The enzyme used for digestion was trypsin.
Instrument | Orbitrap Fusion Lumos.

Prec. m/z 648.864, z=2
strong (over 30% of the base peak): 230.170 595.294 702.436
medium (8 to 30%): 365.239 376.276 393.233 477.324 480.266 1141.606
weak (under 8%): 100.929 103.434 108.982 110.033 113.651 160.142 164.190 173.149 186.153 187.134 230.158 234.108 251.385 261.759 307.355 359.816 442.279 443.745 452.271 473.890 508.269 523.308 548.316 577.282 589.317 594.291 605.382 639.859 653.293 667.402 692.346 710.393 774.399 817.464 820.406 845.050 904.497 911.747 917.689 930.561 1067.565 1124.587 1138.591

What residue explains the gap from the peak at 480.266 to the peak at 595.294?
With a residue mass of 115.027, aspartate (D) matches the gap of 115.028.

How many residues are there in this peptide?
A total of 7 residues.

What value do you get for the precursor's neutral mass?
1295.713 Da, i.e. (m/z − 1.00728) × 2.

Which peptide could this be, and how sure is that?
(tmt)-YSDPQTK(tmt)
Assignment confidence: 0.99
Other contenders: n/a

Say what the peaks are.
376.276 → y1
477.324 → y2
605.382 → y3
702.436 → y4
817.464 → y5
904.497 → y6
393.233 → b1
480.266 → b2
595.294 → b3
692.346 → b4
820.406 → b5
443.745 → y6-H2O++
577.282 → b3-H2O
365.239 → a1
452.271 → a2
639.859 → p-H2O++
230.170 → whole tag

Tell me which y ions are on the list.
y1, y2, y3, y4, y5 and y6.

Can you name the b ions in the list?
b1, b2, b3, b4 and b5.

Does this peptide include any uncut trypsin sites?
None.

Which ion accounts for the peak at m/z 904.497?
Peak at m/z 904.497, assigned y6: the last 6 residues (SDPQTK), charge 1+.